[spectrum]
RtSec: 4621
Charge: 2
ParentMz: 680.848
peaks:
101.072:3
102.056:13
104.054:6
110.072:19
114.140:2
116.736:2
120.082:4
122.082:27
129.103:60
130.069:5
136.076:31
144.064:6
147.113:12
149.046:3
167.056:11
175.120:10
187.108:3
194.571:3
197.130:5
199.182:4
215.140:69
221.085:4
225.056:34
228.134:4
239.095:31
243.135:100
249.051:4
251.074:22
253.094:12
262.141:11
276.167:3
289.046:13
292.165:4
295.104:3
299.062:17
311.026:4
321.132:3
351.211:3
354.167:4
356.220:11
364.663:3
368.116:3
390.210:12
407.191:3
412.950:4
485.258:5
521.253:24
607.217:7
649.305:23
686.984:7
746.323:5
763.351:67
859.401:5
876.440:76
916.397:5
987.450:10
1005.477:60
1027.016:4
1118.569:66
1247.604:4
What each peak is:
175.120,y1 +R
276.167,y2 +T
390.210,y3 +N
521.253,y4 +M
649.305,y5 +Q
763.351,y6 +N
876.440,y7 +L
1005.477,y8 +E
1118.569,y9 +L
1247.604,y10 +E
243.135,b2 +LE
356.220,b3 +L
485.258,b4 +E
746.323,y6-NH3
859.401,y7-NH3
987.450,y8-H2O
215.140,a2
228.134,int LN
101.072,Imm-Q
102.056,Imm-E
104.054,Imm-M
Call: LELELNQMNTR - 0.99
Theoretical neutral mass: 1359.6816 Da
Share of listed intensity explained: 59%
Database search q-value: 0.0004
From protein: Uncharacterized protein (GSPATT00037951001, A0CFE5)
Protein positions: 164-174
Taxon: Paramecium tetraurelia
Neutral mass: 1359.681 Da
Residues the ladder does not order: none

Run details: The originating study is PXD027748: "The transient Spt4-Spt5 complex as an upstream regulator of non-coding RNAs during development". The biological material was derived from Paramecium tetraurelia. Enzyme: trypsin. Acquisition was done on Q Exactive.